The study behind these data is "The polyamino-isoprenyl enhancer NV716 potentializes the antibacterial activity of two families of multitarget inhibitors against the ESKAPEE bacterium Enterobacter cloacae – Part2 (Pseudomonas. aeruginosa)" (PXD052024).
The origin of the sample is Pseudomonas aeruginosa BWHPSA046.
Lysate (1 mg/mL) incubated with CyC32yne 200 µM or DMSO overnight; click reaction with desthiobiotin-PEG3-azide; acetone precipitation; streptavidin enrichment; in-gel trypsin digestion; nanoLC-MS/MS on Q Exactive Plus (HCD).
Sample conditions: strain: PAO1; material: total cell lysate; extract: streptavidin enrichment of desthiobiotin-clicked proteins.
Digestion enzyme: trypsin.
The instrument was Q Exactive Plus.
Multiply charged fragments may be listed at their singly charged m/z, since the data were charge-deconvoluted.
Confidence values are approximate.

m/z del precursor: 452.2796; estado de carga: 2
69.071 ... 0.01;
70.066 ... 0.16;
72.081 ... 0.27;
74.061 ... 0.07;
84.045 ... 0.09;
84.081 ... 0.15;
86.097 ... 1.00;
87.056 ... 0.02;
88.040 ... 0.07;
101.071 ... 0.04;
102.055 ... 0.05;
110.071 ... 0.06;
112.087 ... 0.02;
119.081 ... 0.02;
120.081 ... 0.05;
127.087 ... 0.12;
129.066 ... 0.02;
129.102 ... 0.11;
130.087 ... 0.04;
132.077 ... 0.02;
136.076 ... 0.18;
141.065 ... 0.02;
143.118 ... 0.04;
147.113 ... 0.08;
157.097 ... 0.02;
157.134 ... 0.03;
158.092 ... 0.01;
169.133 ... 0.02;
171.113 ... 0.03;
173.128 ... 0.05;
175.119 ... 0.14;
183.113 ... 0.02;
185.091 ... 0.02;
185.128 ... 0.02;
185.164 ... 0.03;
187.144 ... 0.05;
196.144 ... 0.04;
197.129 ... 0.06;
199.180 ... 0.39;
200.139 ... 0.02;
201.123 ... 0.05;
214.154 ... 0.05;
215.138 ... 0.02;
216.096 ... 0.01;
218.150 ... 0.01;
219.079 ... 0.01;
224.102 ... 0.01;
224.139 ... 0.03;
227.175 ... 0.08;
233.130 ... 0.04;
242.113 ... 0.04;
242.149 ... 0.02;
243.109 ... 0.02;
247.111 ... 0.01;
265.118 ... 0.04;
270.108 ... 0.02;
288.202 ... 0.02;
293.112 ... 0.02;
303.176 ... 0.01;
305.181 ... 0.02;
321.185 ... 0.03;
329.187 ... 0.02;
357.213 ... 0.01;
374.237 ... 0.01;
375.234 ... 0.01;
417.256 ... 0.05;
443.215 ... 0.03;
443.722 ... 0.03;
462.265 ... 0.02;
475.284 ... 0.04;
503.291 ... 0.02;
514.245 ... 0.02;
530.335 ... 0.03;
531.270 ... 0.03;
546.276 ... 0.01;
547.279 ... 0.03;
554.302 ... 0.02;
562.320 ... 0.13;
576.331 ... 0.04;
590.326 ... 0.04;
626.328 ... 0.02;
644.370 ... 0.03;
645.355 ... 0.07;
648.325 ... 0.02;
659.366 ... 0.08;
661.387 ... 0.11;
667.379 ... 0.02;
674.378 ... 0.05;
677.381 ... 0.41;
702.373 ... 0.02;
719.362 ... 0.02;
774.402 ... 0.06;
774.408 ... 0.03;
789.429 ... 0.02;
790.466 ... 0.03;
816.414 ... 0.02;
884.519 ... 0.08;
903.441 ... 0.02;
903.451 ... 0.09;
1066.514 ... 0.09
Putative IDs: {"LITTTNLK": "confident"}
PTMs: none
Chemical formula: C40H74N10O13
Precursor mass error: +1.1 ppm
Bond coverage: 7 of 7
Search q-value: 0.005
Organism: Pseudomonas aeruginosa
Neutral mass: 902.545 Da
Stretches of unproven order: none
Labelled peaks: 74.061 [immonium T]; 84.081 [immonium K-NH3]; 86.097 [immonium L/I]; 87.056 [immonium N]; 129.102 [y1-H2O]; 130.087 [y1-NH3]; 147.113 [y1]; 199.180 [a2]; 227.175 [b2]; 357.213 [y3-NH3]; 374.237 [y3]; 475.284 [y4]; 576.331 [y5]; 644.370 [b6]; 659.366 [y6-H2O]; 677.381 [y6]; 790.466 [y7]